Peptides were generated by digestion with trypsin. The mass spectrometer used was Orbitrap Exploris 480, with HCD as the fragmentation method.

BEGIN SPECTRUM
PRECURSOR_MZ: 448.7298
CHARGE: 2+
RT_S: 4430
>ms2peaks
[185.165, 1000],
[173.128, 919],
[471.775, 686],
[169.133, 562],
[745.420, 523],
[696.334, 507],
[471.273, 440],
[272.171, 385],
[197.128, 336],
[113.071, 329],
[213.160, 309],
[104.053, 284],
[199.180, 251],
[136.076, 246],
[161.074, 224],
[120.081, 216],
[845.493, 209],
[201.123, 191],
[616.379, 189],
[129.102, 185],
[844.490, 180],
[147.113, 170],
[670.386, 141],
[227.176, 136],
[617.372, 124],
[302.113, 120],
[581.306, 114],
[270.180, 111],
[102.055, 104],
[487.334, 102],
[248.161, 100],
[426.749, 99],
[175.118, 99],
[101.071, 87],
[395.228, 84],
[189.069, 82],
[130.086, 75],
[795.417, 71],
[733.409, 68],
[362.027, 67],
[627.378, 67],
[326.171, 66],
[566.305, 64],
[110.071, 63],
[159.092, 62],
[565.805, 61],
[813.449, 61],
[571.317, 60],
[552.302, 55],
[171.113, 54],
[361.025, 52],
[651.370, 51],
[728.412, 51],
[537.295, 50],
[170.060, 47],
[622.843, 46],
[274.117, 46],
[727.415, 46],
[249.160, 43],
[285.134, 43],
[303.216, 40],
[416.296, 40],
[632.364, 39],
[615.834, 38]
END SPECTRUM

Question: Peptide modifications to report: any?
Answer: No, there is none to report.

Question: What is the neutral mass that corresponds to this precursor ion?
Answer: 895.445 Da, which is the difference m/z − 1.00728 multiplied by 2.

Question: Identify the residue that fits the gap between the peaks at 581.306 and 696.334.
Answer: A gap of 115.028 fits aspartate (D), residue mass 115.027.

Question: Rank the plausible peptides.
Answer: TVDWFTK [99%]

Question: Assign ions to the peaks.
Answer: 147.113 -> y_1 | 248.161 -> y_2 | 395.228 -> y_3 | 581.306 -> y_4 | 696.334 -> y_5 | 201.123 -> b_2 | 129.102 -> y_1-H2O | 130.086 -> y_1-NH3 | 173.128 -> a_2 | 120.081 -> immonium F | 159.092 -> immonium W
Another precursor seems to contribute: VLGMPVEEALRK [z=3] - 213.160 -> b_2 | 270.180 -> b_3 | 303.216 -> y_2 | 416.296 -> y_3 | 487.334 -> y_4 | 616.379 -> y_5 | 745.420 -> y_6 | 844.490 -> y_7